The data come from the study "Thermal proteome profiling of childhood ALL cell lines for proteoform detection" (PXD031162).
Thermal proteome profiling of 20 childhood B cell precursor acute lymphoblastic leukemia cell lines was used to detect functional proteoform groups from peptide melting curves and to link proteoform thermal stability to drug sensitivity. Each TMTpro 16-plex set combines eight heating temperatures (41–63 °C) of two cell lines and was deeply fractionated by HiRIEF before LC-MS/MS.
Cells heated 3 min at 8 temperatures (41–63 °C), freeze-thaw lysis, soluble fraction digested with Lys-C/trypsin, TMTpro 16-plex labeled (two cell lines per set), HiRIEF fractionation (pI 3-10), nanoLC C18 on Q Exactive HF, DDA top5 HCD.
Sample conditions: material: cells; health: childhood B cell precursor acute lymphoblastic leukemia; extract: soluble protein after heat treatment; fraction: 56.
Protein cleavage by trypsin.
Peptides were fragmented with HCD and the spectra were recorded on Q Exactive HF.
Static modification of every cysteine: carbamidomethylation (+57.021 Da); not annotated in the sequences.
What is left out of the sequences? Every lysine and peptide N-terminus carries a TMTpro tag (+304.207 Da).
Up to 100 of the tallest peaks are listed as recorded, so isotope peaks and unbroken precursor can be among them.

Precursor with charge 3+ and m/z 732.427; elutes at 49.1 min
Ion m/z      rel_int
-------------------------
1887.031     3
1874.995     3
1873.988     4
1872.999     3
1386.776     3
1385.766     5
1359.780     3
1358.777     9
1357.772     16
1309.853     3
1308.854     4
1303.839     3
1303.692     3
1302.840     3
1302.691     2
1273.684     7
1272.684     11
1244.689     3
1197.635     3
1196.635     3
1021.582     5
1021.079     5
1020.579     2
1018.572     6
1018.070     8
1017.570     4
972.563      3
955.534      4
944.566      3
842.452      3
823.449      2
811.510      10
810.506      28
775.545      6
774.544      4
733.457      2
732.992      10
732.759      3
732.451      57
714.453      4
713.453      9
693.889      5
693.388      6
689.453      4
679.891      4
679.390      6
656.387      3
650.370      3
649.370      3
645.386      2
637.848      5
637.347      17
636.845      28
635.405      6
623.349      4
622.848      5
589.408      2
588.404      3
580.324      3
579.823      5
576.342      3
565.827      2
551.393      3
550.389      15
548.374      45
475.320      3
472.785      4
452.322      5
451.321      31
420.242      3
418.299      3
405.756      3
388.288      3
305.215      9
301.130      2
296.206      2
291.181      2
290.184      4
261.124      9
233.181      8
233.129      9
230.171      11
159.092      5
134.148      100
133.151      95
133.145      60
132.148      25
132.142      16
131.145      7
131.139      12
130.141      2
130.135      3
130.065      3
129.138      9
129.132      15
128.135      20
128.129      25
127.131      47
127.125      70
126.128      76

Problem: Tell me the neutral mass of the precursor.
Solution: 2194.259 Da, obtained as 3 × (m/z − 1.00728).

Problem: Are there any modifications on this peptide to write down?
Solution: Modifications to report: none.

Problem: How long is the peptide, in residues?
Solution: It has 12 residues.

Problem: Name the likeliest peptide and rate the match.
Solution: DRPWIWNIPYVK
Est. probability: 99%

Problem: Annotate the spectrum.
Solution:
| m/z | ion |
|---|---|
| 126.128 | reporter |
| 127.125 | reporter |
| 127.131 | reporter |
| 128.129 | reporter |
| 128.135 | reporter |
| 129.132 | reporter |
| 129.138 | reporter |
| 130.135 | reporter |
| 130.141 | reporter |
| 131.139 | reporter |
| 131.145 | reporter |
| 132.142 | reporter |
| 132.148 | reporter |
| 133.145 | reporter |
| 133.151 | reporter |
| 134.148 | reporter |
| 159.092 | Imm-W |
| 305.215 | intact tag |
| 405.756 | y4++ |
| 420.242 | b1 |
| 451.321 | y1 |
| 452.322 | y1 13C |
| 550.389 | y2 |
| 551.393 | y2 13C |
| 576.342 | b2 |
| 579.823 | b6++ |
| 580.324 | b6++ 13C |
| 636.845 | b7++ |
| 637.347 | b7++ 13C |
| 637.848 | b7++ 13C2 |
| 693.388 | b8++ |
| 693.889 | b8++ 13C |
| 713.453 | y3 |
| 714.453 | y3 13C |
| 810.506 | y4 |
| 811.510 | y4 13C |
| 823.449 | b10++ |
| 842.452 | b4-NH3 |
| 944.566 | a5 |
| 955.534 | b5-NH3 |
| 972.563 | b5 |
| 1244.689 | a7 |
| 1272.684 | b7 |
| 1273.684 | b7 13C |
| 1357.772 | a8 |
| 1358.777 | a8 13C |
| 1359.780 | a8 13C2 |
| 1385.766 | b8 |
| 1386.776 | b8 13C |

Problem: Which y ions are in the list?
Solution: y1, y2, y3 and y4.